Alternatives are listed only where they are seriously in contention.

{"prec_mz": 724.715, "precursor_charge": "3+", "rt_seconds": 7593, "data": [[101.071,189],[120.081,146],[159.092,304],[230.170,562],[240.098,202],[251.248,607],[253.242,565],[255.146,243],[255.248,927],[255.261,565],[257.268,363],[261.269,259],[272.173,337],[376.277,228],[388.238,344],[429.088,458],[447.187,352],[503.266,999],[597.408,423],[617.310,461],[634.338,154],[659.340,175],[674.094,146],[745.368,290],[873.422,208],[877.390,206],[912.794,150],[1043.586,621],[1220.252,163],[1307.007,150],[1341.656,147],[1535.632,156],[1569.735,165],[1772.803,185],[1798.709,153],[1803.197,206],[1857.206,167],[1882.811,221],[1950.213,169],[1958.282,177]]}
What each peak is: 503.266 (b3); 1043.586 (y9); 230.170 (whole tag); 617.310 (b4); 597.408 (y5); 447.187 (int. PSFD); 388.238 (b2); 272.173 (y2); 745.368 (b5); 255.146 (y2-NH3); 873.422 (b6); 101.071 (imm. Q); 659.340 (int. PSFDIV); 120.081 (imm. F)
Ranking:
#1 [TMT6plex]-SADNQQQQPSFDIVIPR (prob. 0.99)
PTMs: a TMT 6/10/11-plex tag on the N-terminus | Chemical formula: C91[13C]4H151N26[15N]O31 | Calculated monoisotopic mass: 2171.1174 Da | Explained intensity: 43% | Protein: G protein-coupled receptor, class C, group 5, member C (A0A3Q2D682) | Position in protein: 359-375 | Precursor neutral mass: 2171.123 Da

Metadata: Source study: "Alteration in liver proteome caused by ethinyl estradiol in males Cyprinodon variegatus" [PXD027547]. Species sampled: Cyprinodon variegatus. The enzyme used for digestion was trypsin. Instrument of acquisition: LTQ Orbitrap Elite.